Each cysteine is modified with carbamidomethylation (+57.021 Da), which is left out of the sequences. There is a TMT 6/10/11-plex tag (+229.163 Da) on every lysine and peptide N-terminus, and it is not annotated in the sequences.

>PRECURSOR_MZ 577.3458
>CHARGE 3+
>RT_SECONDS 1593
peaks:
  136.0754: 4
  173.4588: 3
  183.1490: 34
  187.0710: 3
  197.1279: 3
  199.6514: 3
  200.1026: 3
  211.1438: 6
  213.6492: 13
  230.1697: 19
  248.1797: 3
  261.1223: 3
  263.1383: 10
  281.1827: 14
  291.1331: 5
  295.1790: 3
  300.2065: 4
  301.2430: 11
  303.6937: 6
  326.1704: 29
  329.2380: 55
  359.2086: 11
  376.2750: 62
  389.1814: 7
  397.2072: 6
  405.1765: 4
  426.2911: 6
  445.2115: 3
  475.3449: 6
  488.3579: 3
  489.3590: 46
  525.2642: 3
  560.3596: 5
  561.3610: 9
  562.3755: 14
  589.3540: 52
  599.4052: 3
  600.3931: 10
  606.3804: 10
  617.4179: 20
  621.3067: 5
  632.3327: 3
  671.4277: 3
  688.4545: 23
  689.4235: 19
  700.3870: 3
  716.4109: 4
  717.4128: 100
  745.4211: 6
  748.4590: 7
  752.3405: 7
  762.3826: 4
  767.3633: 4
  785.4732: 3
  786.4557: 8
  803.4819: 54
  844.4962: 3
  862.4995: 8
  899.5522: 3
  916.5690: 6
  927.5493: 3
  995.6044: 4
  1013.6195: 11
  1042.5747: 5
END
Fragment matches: [(376.2750, "y1 +K"), (489.3590, "y2 +L"), (617.4179, "y3 +Q"), (688.4545, "y4 +A"), (803.4819, "y5 +D"), (916.5690, "y6 +I"), (1013.6195, "y7 +P"), (329.2380, "b1 +V"), (426.2911, "b2 +P"), (589.3540, "b3 +Y"), (717.4128, "b4 +Q"), (927.5493, "b6 +PI"), (1042.5747, "b7 +D"), (599.4052, "y3-H2O"), (600.3931, "y3-NH3"), (671.4277, "y4-NH3"), (785.4732, "y5-H2O"), (786.4557, "y5-NH3"), (995.6044, "y7-H2O"), (700.3870, "b4-NH3"), (301.2430, "a1"), (561.3610, "a3"), (899.5522, "a6"), (183.1490, "int. PI-CO"), (187.0710, "int. DA"), (200.1026, "int. AQ"), (211.1438, "int. PI"), (261.1223, "int. PY"), (326.1704, "int. PID"), (389.1814, "int. PYQ"), (397.2072, "int. PIDA"), (525.2642, "int. PIDAQ"), (136.0754, "imm. Y"), (230.1697, "cleaved tag")]
Putative IDs:
- VPYQPIDAQLK (0.99)
Mods: only the fixed ones
Molecular formula: C75[13C]8H134N16[15N]2O21
Theoretical neutral mass: 1729.0180 Da
Precursor mass error: -1.4 ppm
Intensity explained: 76%
Bonds covered: 10 of 10
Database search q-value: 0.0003
Precursor neutral mass: 1729.016 Da
Order not fixed by the main ion series: none

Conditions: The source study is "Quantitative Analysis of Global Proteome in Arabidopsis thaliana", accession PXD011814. The sample derives from Arabidopsis thaliana. Digestion: trypsin. Instrument = Q Exactive; fragmentation = HCD.